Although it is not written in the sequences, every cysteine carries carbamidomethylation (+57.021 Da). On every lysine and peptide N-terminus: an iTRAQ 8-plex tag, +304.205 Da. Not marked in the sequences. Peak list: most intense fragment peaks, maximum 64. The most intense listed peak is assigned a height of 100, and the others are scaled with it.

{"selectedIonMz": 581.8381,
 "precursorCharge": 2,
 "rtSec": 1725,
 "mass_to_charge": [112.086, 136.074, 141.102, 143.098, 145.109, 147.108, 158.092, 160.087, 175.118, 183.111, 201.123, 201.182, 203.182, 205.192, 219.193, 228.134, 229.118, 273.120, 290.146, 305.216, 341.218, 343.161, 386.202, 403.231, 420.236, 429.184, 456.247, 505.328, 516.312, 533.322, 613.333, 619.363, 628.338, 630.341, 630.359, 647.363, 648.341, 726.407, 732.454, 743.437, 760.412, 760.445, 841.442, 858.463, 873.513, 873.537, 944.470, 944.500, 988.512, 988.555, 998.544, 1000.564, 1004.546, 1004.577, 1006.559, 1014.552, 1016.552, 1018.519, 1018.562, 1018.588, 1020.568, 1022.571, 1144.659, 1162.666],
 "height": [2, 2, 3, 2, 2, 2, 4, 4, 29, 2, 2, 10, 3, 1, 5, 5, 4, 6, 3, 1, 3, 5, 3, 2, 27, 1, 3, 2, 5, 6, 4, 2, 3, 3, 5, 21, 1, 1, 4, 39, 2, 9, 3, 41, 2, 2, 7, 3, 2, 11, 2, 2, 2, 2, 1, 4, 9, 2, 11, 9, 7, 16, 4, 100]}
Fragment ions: 175.118 y1 +R; 290.146 y2 +D; 403.231 y3 +L; 516.312 y4 +L; 630.359 y5 +N; 743.437 y6 +L; 420.236 b1 +D; 533.322 b2 +L; 647.363 b3 +N; 760.445 b4 +L; 873.537 b5 +L; 988.555 b6 +D; 158.092 y1-NH3; 273.120 y2-NH3; 386.202 y3-NH3; 613.333 y5-NH3; 726.407 y6-NH3; 630.341 b3-NH3; 505.328 a2; 619.363 a3; 732.454 a4; 1162.666 p; 341.218 internal LNL; 456.247 internal NLLD; 112.086 imm R-NH3
Hits:
1. DLNLLDR (firm)
Mods: only the fixed ones
Chemical formula: C43[13C]7H87N14[15N]O16
Calculated monoisotopic mass: 1161.6660 Da
Explained intensity: 61%
Bond coverage: 6 of 6
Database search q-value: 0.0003
Organism: Mus musculus
Order not shown by the fragments: none

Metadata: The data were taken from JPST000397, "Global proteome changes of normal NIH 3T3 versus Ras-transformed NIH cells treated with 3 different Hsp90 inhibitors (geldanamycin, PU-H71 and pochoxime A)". Derived from Mus musculus. Digestion enzyme: trypsin. These spectra were measured on TripleTOF 5600.